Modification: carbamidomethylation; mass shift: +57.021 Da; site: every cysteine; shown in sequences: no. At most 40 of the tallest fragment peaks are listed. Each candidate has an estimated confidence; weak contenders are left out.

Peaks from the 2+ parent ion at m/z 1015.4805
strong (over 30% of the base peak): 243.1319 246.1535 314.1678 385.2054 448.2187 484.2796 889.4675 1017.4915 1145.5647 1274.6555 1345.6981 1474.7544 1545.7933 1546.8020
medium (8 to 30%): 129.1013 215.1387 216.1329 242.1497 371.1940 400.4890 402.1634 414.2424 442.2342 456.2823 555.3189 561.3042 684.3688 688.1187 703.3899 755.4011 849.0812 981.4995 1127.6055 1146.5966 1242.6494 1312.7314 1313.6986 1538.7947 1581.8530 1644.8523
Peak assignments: y(2) (246.1535) | y(4) (448.2187) | y(5) (561.3042) | y(7) (703.3899) | y(10) (1017.4915) | y(11) (1145.5647) | b(2) (243.1319) | b(3) (314.1678) | b(4) (385.2054) | b(5) (484.2796) | b(6) (555.3189) | b(7) (684.3688) | b(8) (755.4011) | a(2) (215.1387) | a(5) (456.2823) | int(AAV) (242.1497) | int(EAAV) (371.1940)
Interpretation: LEAAVAEAEQQGEAALSDAR isolated at M+1 - fairly confident, 85% or none of these - doubtful, 15%
Formula: C83H137N25O34 | Backbone bonds with an ion: 13 of 19 | Organism: Homo sapiens | Neutral mass: 2028.946 Da (M+1 peak) | Order not fixed by the main ion series: L1-E2, Q11-E13, S17-D18, A19-R20

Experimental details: The specimen is from Homo sapiens. Proteins were digested with trypsin. Fragmentation technique: HCD.